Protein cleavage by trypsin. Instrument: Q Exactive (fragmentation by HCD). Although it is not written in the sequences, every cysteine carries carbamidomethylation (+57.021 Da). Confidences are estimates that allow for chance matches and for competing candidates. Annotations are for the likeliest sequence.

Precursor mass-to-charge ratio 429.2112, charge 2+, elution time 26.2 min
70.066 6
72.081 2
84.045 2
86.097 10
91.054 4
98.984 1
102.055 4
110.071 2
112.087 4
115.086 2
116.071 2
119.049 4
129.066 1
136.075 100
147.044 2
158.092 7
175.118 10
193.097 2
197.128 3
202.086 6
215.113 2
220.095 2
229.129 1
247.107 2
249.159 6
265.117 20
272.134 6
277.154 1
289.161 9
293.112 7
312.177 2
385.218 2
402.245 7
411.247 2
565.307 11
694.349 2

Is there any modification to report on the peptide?
No.

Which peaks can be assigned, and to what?
y1 at 175.118, y3 at 289.161, y4 at 402.245, y5 at 565.307, y6 at 694.349, b2 at 293.112, y1-NH3 at 158.092, y2-NH3 at 215.113, y3-NH3 at 272.134, y4-NH3 at 385.218, a2 at 265.117, internal-YL-CO at 249.159, internal-YL at 277.154, Imm-E-H2O at 84.045, Imm-L/I at 86.097, Imm-E at 102.055, Imm-R-NH3 at 112.087, Imm-Y at 136.075

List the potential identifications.
YEYLGGR
Confidence: 99%
Alternatives: none found

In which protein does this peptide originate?
Plasminogen (PLG, A0ABM5DNG9), residues 756 to 762.